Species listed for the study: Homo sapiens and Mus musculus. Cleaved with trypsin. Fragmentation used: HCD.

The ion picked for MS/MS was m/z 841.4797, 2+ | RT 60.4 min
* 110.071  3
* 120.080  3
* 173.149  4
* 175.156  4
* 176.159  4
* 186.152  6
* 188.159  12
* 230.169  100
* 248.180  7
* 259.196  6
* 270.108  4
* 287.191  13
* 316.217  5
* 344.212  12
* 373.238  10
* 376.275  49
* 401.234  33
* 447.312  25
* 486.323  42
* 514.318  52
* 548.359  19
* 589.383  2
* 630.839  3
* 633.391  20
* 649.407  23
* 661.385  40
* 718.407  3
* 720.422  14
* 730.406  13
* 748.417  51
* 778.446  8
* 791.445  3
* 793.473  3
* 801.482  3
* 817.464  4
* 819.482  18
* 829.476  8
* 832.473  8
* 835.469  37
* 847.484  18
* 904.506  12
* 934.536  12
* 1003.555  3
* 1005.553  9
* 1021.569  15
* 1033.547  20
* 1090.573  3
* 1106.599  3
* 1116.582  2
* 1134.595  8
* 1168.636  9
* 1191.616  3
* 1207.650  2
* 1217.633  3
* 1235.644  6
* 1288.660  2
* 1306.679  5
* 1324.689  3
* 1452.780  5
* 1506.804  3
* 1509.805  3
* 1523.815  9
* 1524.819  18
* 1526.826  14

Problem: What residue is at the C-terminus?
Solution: Lysine (K)

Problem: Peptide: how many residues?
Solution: 13 residues.

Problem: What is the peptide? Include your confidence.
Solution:
  (tmt)-GGGLFSVGETTAK(tmt) (0.99)

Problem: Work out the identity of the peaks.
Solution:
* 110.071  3 unknown
* 120.080  3 immonium F
* 173.149  4 unknown
* 175.156  4 unknown
* 176.159  4 unknown
* 186.152  6 unknown
* 188.159  12 unknown
* 230.169  100 cleaved tag
* 248.180  7 unknown
* 259.196  6 a1
* 270.108  4 unknown
* 287.191  13 b1
* 316.217  5 a2
* 344.212  12 b2
* 373.238  10 a3
* 376.275  49 y1
* 401.234  33 b3
* 447.312  25 y2
* 486.323  42 a4
* 514.318  52 b4
* 548.359  19 y3
* 589.383  2 unknown
* 630.839  3 unknown
* 633.391  20 a5
* 649.407  23 y4
* 661.385  40 b5
* 718.407  3 unknown
* 720.422  14 a6
* 730.406  13 b6-H2O
* 748.417  51 b6
* 778.446  8 y5
* 791.445  3 unknown
* 793.473  3 unknown
* 801.482  3 unknown
* 817.464  4 y6-H2O
* 819.482  18 unknown
* 829.476  8 b7-H2O
* 832.473  8 parent-H2O²⁺
* 835.469  37 y6
* 847.484  18 b7
* 904.506  12 b8
* 934.536  12 y7
* 1003.555  3 y8-H2O
* 1005.553  9 a9
* 1021.569  15 y8
* 1033.547  20 b9
* 1090.573  3 unknown
* 1106.599  3 a10
* 1116.582  2 b10-H2O
* 1134.595  8 b10
* 1168.636  9 y9
* 1191.616  3 unknown
* 1207.650  2 a11
* 1217.633  3 b11-H2O
* 1235.644  6 b11
* 1288.660  2 b12-H2O
* 1306.679  5 b12
* 1324.689  3 unknown
* 1452.780  5 unknown
* 1506.804  3 unknown
* 1509.805  3 unknown
* 1523.815  9 unknown
* 1524.819  18 unknown
* 1526.826  14 unknown

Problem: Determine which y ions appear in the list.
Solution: y1, y2, y3, y4, y5, y6, y7, y8 and y9.

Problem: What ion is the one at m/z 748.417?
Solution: Assignment for m/z 748.417: b6, i.e. the first 6 residues (GGGLFS), charge 1+.

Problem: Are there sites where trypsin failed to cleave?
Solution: No, none.

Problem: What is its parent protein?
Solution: Mitochondrial inner membrane m-AAA protease component AFG3L1 (Afg3l1, Q920A7, Mus musculus), residues 277 to 289.